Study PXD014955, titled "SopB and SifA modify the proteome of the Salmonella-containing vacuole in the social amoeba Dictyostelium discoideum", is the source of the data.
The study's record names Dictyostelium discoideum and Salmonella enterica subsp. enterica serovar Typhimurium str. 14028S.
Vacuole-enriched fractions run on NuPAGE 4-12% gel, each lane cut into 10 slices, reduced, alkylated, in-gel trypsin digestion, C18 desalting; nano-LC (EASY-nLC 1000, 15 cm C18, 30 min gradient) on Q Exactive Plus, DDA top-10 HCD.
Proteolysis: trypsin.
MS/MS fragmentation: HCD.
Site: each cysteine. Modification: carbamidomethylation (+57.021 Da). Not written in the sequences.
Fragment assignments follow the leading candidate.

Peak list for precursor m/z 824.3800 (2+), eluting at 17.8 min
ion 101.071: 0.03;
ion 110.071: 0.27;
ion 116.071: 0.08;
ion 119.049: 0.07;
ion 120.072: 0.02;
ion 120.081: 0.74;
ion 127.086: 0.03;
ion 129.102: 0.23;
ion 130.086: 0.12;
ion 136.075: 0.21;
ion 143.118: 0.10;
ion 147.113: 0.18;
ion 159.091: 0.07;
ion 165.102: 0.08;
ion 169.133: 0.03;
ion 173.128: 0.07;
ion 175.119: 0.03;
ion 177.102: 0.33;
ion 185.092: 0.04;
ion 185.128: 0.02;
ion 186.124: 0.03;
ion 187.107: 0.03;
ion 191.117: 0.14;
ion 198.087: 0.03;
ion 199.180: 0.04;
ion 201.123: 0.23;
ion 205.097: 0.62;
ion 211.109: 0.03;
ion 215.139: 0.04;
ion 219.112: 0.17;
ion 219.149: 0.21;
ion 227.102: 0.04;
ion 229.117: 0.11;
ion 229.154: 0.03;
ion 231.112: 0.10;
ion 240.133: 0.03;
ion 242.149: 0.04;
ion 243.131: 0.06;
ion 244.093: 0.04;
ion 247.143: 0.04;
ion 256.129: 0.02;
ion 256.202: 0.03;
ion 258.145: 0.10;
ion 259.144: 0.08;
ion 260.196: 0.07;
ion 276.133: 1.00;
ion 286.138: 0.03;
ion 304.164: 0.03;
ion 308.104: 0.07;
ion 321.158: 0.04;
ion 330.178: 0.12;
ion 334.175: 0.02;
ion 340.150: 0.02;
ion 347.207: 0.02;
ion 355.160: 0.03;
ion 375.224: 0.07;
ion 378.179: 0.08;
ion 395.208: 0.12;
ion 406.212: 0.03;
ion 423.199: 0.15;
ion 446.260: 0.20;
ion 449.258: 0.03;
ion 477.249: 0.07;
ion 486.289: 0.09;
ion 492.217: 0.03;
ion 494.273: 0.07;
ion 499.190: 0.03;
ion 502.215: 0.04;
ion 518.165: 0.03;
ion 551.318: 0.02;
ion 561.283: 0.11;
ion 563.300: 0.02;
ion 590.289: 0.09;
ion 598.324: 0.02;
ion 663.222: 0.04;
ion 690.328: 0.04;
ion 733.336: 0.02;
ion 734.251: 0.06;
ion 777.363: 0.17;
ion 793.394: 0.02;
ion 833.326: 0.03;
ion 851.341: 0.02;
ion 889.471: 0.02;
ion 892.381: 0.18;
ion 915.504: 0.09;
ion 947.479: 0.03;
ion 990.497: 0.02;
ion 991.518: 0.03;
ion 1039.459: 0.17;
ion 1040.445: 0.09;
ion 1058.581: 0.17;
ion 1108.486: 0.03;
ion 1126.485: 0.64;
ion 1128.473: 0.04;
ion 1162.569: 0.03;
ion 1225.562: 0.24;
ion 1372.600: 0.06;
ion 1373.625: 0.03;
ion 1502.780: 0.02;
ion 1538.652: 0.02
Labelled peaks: 147.113 y1 +K, 375.224 y3 +VE, 446.260 y4 +A, 561.283 y5 +D, 690.328 y6 +E, 777.363 y7 +S, 892.381 y8 +D, 1039.459 y9 +F, 1126.485 y10 +S, 1225.562 y11 +V, 205.097 b2 +GF, 276.133 b3 +A, 423.199 b4 +F, 1372.600 b13, 129.102 y1-H2O, 130.086 y1-NH3, 258.145 y2-H2O, 1108.486 y10-H2O, 177.102 a2, 395.208 a4, 187.107 internal VS, 191.117 internal FA-CO, 201.123 internal VE-CO, 211.109 internal VE-H2O, 219.112 internal FA, 219.149 internal FV-CO, 229.117 internal VE, 247.143 internal FV, 286.138 internal DAV, 334.175 internal FVS, 120.081 immonium F
Sequences that fit:
#1 GFAFVSFDSEDAVEK, 0.99
Modified residues: none
Formula: C75H106N16O26
Monoisotopic mass: 1646.7464 Da
Error: -0.6 ppm
Intensity explained: 64%
Bonds covered: 13 of 14
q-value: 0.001
Organism: Dictyostelium discoideum